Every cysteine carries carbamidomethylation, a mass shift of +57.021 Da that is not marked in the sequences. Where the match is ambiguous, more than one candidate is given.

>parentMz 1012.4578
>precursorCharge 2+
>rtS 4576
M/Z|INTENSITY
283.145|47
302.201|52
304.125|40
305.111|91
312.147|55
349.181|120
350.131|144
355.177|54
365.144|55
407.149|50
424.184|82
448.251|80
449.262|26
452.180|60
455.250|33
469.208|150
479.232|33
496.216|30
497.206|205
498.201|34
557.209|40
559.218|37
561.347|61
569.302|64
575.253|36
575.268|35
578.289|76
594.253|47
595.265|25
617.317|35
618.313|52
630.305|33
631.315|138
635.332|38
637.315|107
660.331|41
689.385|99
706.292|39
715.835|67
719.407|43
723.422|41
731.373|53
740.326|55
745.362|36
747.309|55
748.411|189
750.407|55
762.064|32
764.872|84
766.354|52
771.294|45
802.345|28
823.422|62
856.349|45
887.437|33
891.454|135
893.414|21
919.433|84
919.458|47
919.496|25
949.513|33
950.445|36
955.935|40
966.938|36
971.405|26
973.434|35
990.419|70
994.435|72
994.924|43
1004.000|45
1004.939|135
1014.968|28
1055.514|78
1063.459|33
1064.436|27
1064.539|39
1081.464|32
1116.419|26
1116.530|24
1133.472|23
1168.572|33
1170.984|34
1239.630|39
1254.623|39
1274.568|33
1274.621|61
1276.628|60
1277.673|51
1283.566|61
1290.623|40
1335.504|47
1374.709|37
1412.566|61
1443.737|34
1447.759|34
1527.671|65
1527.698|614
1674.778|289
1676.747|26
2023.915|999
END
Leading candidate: N[+0.9840]AYFPFDNYSDQIVSSR
Match confidence: 95%
Elemental formula: C91H126N22O31
Mass error: +2.5 ppm
Explained intensity: 47%
Backbone bonds with an ion: 11 of 16
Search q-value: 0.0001
Protein: Lipoprotein (SAMN05444388_106112, A0A1M5PZC4)
Protein positions: 117-133
Taxon: Flavobacterium johnsoniae
Neutral mass: 2022.901 Da
Residues whose order the peaks leave open: N1-A2, N8-Y9, S10-D11, S15-R17
Annotation: 349.181 = y3, 350.131 = b3, 365.144 = NYS internal, 448.251 = y4, 469.208 = a4, 479.232 = AYFP internal, 497.206 = b4, 561.347 = y5, 594.253 = b5, 689.385 = y6, 715.835 = y12^2, 856.349 = b7, 891.454 = y8, 919.433 = y15^2, 1116.419 = b9-17, 1133.472 = b9, 1168.572 = y10, 1283.566 = y11, 1335.504 = b11, 1527.698 = y13, 1674.778 = y14, 2023.915 = precursor

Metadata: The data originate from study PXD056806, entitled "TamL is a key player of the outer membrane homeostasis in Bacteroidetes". The sample is from Flavobacterium johnsoniae. The peptides result from digestion with trypsin. Acquisition instrument: timsTOF Pro.